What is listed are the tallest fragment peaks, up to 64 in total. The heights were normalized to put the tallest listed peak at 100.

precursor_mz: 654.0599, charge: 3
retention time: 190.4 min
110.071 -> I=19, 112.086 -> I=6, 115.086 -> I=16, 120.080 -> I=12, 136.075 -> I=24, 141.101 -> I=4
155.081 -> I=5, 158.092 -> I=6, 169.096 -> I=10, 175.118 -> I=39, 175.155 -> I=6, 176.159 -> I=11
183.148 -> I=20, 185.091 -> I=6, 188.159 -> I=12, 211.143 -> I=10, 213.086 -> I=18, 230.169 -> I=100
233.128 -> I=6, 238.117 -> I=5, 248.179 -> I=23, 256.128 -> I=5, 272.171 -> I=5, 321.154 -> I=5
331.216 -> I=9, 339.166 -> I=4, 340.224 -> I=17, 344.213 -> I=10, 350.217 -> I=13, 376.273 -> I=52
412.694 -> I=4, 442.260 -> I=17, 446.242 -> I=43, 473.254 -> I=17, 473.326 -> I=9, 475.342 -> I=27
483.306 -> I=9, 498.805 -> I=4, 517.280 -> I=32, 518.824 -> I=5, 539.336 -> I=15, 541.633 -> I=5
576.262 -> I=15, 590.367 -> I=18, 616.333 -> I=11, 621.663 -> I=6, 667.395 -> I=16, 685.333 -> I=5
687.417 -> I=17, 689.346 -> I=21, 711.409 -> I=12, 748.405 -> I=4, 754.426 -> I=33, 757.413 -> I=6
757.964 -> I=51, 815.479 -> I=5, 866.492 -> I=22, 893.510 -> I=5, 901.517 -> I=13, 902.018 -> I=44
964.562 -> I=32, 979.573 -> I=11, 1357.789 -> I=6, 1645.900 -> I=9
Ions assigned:
376.273: y1 +K[+229.1629]
539.336: y2 +Y
667.395: y4 +GA
754.426: y5 +S
964.562: y7 +PI
757.964: y12 2+
815.479: y13 2+ +D
331.216: b1 +[+229.1629]-T
446.242: b2 +D
517.280: b3 +A
442.260: b6 2+ +PLR
498.805: b7 2+ +L
711.409: b12 2+
866.492: b6-NH3
979.573: b7-NH3
112.086: imm. R-NH3
136.075: imm. Y
230.169: intact tag
Candidates:
1) [+229.1629]-TDAPLRLPISGAYK[+229.1629] 99%
Chemical formula: C84[13C]8H152N20[15N]2O24 | Mass error: +1.0 ppm | Share of listed intensity explained: 47% | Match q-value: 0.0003 | Order not shown by the fragments: P4-R6, P8-I9, G11-A12

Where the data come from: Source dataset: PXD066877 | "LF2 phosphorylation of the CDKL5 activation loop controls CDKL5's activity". Source species: Chlamydomonas reinhardtii. Peptides were produced with trypsin as the protease. These are HCD spectra.